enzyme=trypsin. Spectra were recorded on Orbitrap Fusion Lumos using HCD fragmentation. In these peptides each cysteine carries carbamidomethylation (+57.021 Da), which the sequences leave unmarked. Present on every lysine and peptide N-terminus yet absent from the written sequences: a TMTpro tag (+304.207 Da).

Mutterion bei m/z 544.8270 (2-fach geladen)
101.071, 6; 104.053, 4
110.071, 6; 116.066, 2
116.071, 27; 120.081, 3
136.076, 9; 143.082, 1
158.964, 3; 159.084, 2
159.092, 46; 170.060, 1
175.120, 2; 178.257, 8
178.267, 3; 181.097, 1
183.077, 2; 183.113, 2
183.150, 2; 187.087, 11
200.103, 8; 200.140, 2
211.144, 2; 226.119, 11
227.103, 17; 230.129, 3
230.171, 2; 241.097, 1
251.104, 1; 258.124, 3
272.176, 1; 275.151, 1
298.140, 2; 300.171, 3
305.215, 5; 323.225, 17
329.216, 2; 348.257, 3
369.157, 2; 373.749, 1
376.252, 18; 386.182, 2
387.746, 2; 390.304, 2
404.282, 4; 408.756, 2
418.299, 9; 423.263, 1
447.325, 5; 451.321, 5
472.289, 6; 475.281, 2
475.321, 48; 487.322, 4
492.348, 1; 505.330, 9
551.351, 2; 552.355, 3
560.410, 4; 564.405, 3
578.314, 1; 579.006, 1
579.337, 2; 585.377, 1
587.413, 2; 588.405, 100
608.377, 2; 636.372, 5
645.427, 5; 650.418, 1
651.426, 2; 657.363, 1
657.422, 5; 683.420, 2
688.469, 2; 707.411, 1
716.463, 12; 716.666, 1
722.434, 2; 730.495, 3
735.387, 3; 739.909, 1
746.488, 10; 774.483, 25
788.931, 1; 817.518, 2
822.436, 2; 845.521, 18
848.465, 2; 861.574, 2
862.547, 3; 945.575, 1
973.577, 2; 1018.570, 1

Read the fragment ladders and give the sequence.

The neutral mass of the precursor (m/z 544.8270, 2+) is 1087.639 Da.

b-ion ladder, read starting at the N-terminus, from a single proton (1.007):
b1 376.252: +375.245 = A with the terminal +304.21
b2 475.321: +99.069 = V
b3 588.405: +113.084 = L/I
b4 774.483: +186.078 = W
b5 845.521: +71.038 = A
b6 973.577: +128.056 = Q
(MH+ - H2O) less the final b ion: 97.06 = P

The spectrum is assigned to AVLWAQP, calculated mass 1087.635 Da. Telling L from I takes more than these masses.

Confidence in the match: 0.98
Ion assignments:
- 116.071: y1+
- 376.252: b1+
- 475.321: b2+
- 588.405: b3+
- 774.483: b4+
- 845.521: b5+
- 973.577: b6+
- 226.119: y2-H2O+
- 227.103: y2-NH3+
- 298.140: y3-NH3+
- 348.257: a1+
- 447.325: a2+
- 560.410: a3+
- 746.488: a4+
- 200.103: internal AQ
- 230.129: internal WA-CO
- 258.124: internal WA
- 272.176: internal LW-CO
- 300.171: internal LW
- 386.182: internal WAQ
- 101.071: Q immonium
- 159.092: W immonium
- 305.215: tag ion